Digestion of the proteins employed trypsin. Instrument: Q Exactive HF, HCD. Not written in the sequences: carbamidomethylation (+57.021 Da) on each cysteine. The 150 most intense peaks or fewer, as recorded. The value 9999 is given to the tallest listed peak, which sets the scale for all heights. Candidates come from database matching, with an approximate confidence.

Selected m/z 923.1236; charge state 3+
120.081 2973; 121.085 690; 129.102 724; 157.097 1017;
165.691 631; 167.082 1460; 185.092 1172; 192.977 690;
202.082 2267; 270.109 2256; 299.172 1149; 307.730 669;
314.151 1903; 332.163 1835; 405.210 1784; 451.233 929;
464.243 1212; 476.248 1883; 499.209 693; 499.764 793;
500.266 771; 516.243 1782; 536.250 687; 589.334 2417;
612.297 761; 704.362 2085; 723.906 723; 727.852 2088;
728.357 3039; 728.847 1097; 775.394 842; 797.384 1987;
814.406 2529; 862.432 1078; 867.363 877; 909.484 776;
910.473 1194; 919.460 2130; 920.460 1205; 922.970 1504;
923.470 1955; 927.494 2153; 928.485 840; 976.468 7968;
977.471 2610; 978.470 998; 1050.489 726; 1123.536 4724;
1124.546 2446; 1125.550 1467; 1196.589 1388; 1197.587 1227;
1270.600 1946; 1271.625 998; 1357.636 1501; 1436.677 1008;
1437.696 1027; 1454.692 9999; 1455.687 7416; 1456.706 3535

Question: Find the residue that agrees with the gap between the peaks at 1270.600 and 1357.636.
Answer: Here the gap is 87.036, a match for serine (S) with its residue mass of 87.032.

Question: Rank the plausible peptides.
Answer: NSSGAVINAIAESVPSFFGGSADLAGSNK
Probability correct: 99%

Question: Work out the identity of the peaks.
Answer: 120.081 imm F; 121.085 imm F M+1; 129.102 y1-H2O; 157.097 internal-PS-CO; 167.082 internal-PS-H2O; 185.092 internal-PS; 202.082 b2; 299.172 internal-INA; 314.151 internal-PSF-H2O; 332.163 internal-PSF; 405.210 y4; 476.248 y5; 499.209 b6-NH3; 516.243 b6; 536.250 internal-PSFFG; 589.334 y6; 612.297 b7-NH3; 704.362 y7; 727.852 y15²⁺; 728.357 y15²⁺ M+1; 775.394 y8; 797.384 b9-NH3; 814.406 b9; 862.432 y9; 909.484 b10-H2O; 910.473 b10-NH3; 919.460 y10; 920.460 y10 M+1; 927.494 b10; 976.468 y11; 977.471 y11 M+1; 978.470 y11 M+2; 1123.536 y12; 1124.546 y12 M+1; 1125.550 y12 M+2; 1196.589 b13-H2O; 1197.587 b13-H2O M+1; 1270.600 y13; 1357.636 y14; 1436.677 y15-H2O; 1437.696 y15-NH3; 1454.692 y15; 1455.687 y15 M+1

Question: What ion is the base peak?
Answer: For m/z 1454.692, the assignment is y15: the last 15 residues (PSFFGGSADLAGSNK), charge 1+.

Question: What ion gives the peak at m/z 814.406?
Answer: m/z 814.406 is assigned as b9, that is, the first 9 residues (NSSGAVINA), charge 1+.

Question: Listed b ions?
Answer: b2, b6, b9 and b10.

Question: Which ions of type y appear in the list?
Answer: y4, y5, y6, y7, y8, y9, y10, y11, y12, y13, y14 and y15.